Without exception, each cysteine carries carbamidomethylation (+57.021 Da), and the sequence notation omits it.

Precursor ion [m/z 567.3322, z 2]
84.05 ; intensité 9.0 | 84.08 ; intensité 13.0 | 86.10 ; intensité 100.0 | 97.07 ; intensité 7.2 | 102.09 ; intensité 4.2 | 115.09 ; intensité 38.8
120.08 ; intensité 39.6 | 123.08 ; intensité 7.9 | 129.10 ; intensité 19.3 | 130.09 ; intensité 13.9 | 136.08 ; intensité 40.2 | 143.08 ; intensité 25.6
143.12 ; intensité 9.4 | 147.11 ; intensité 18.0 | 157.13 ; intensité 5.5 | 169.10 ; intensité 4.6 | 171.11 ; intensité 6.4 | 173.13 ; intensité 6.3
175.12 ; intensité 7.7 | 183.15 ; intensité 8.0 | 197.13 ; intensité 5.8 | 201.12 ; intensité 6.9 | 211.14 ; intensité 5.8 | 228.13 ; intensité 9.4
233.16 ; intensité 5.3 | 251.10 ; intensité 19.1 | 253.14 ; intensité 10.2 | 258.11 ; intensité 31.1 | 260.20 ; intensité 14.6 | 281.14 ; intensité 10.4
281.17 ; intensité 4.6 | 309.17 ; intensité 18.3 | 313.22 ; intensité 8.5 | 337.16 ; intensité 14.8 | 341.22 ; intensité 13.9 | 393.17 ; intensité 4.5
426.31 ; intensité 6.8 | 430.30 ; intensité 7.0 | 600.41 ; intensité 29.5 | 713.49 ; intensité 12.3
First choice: AADYLGLGLIK (very high, 99%)
Modified residues: none; Intensity explained: 65%; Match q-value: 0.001; Source protein: Alcohol dehydrogenase (CDV28_11037, A0A521G2C4); Order not shown by the fragments: G6-L7, G8-L9
Fragment matches: 84.08 = imm. K-NH3, 86.10 = imm. L/I, 115.09 = a2, 129.10 = y1-H2O, 130.09 = y1-NH3, 136.08 = imm. Y, 143.08 = b2, 143.12 = LG-CO internal, 147.11 = y1, 171.11 = LG internal, 228.13 = GLG internal, 258.11 = b3, 260.20 = y2, 341.22 = LGLG internal, 430.30 = y4, 600.41 = y6, 713.49 = y7

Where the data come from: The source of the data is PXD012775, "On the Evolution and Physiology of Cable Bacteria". In terms of species, the sample is from Candidatus Electronema. Recorded for this sample: material: freshwater sediment enrichment lysate. The digestion used trypsin. MS instrument: Q Exactive. Processing: isotope clusters collapsed and converted to charge 1; other peaks left as measured.